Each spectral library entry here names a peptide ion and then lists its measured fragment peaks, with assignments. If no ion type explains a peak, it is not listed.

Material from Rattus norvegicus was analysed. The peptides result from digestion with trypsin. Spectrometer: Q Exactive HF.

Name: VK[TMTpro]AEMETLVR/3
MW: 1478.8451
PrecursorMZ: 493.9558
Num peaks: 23
173.092 16 internal-AE-CO
175.119 29 y1
201.087 16 internal-AE
233.095 7 internal-EM-CO
257.161 8 y2-NH3
261.090 8 internal-EM
305.214 44 cleaved tag
362.138 6 internal-MET
387.271 8 y3
488.319 44 y4
504.346 9 internal-K[TMTpro]A
515.352 5 b2-NH3
532.377 58 b2
599.352 11 y5-H2O
603.415 18 b3
617.362 59 y5
633.390 12 internal-K[TMTpro]AE
732.457 14 b4
748.402 100 y6
859.433 17 y7-H2O
877.444 28 y7
948.481 42 y8
1380.784 22 y9
Match probability: 0.99

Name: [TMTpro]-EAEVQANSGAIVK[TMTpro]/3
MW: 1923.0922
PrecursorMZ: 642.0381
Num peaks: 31
184.072 3 internal-NS-H2O
202.082 7 internal-NS
228.134 8 internal-VQ
259.104 3 internal-NSG
305.214 5 cleaved tag
330.141 5 internal-ANSG
434.257 8 b1
451.320 62 y1
505.294 11 b2
550.388 85 y2
606.342 5 a3
634.336 100 b3
663.472 33 y3
705.410 6 a4
715.394 9 b4-H2O
733.405 89 b4
734.509 10 y4
791.531 16 y5
833.468 4 a5
843.451 5 b5-H2O
861.463 60 b5
878.561 7 y6
932.500 40 b6
992.606 3 y7
1046.542 7 b7
1116.555 4 b8-NH3
1133.575 12 b8
1173.572 6 b9-NH3
1190.597 5 b9
1244.609 4 b10-NH3
1261.634 8 b10
Match probability: 0.99

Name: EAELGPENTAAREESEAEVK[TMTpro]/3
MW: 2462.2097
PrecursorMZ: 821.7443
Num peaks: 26
155.081 10 internal-GP
173.092 9 a2
183.076 14 b2-H2O
201.087 19 b2
243.134 4 internal-EL
284.124 7 internal-GPE
312.119 13 b3-H2O
330.129 23 b3
451.320 35 y1
550.388 23 y2
679.431 12 y3
750.468 11 y4
966.543 6 y6
1380.728 4 y9
1451.767 7 y10
1522.803 11 y11
1623.849 15 y12
1719.873 4 y13-H2O
1737.894 21 y13
1848.922 6 y14-H2O
1866.934 7 y14
1945.974 8 y15-H2O
1963.988 66 y15
2002.991 13 y16-H2O
2021.010 100 y16
2134.095 22 y17
Match probability: 0.99